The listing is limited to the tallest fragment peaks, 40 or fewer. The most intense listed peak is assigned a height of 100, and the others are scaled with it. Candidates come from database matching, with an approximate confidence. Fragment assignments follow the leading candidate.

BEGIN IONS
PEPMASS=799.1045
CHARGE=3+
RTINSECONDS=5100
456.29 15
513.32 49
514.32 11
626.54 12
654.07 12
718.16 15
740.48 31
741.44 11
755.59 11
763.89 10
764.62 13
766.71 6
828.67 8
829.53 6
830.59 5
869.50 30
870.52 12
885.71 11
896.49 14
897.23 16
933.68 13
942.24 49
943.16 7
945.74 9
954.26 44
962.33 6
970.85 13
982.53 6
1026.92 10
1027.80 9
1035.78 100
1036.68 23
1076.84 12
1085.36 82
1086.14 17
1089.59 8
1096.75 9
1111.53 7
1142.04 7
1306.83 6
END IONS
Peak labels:
456.29,y4
513.32,y5
626.54,y6
740.48,y7
869.50,y8
982.53,y9
1096.75,y10
1306.83,y12
654.07,y12 2+
718.16,y13 2+
896.49,y16 2+
954.26,y17 2+
1035.78,y18 2+
1085.36,y19 2+
1142.04,y20 2+
1089.59,b9
763.89,b13 2+
828.67,b14 2+
885.71,b15 2+
942.24,b16 2+
970.85,b17 2+
1111.53,b20 2+
514.32,y5 isotope
741.44,y7 isotope
870.52,y8 isotope
Best match: ILVYDNENKPINLENLGPLAR
Confidence: high, 99%
Modified residues: none | Formula: C107H175N29O33 | Theoretical neutral mass: 2394.2907 Da | Error: +0.4 ppm | Intensity explained: 78% | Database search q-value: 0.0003 | Protein: ABC transporter ATP-binding protein (FEF30_03630, A0ABD4SWK5) | Residues: 314-334 | Protein's organism: Mesomycoplasma hyopneumoniae

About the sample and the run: Organisms in this study: Mesomycoplasma hyopneumoniae 232 and Mycoplasma feriruminatoris. Sample details: strain: 232; material: cells; medium: Hayflick medium without glucose with 0.5% sodium pyruvate; time: 48 h growth. The proteins underwent trypsin digestion. Spectra from LTQ Orbitrap Velos, fragmentation method CID. The fragment scans are low resolution (about ±0.5 m/z).